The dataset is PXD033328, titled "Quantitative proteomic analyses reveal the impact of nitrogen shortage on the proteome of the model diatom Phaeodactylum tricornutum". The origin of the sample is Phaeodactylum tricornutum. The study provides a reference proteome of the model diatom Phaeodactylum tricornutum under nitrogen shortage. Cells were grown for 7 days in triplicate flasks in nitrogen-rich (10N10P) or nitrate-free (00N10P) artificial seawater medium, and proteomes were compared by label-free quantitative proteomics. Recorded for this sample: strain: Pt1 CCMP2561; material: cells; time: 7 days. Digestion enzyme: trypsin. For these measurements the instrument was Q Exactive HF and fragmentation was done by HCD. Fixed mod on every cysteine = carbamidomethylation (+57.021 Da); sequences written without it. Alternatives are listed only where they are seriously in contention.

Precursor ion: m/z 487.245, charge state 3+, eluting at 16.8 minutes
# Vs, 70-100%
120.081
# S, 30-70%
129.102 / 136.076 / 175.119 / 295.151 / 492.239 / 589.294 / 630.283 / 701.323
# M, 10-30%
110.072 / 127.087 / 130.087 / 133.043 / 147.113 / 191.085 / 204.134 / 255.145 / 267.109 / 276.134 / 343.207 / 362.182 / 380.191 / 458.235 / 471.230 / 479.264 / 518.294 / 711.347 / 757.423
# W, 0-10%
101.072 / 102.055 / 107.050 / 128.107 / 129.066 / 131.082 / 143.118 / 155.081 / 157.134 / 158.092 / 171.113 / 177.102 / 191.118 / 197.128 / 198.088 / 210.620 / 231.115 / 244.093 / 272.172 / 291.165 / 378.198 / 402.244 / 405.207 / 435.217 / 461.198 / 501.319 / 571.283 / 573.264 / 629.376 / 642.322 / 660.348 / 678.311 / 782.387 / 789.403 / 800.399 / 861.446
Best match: HELVYSAAPGGSSGK - 0.99
Modified residues: none
Formula: C63H98N18O22
Species: Phaeodactylum tricornutum
Identified fragments: E immonium = 102.06, H immonium = 110.07, internal PG-CO = 127.09, y1-H2O = 129.10, y1-NH3 = 130.09, Y immonium = 136.08, y1 = 147.11, internal PG = 155.08, y2 = 204.13, b2 = 267.11, y3 = 291.17, y7++ = 295.15, b3-H2O = 362.18, y4 = 378.20, b3 = 380.19, y5 = 435.22, b4 = 479.26, y6 = 492.24, y7-H2O = 571.28, y7 = 589.29, b5 = 642.32, b6-H2O = 711.35, b7-H2O = 782.39, b7 = 800.40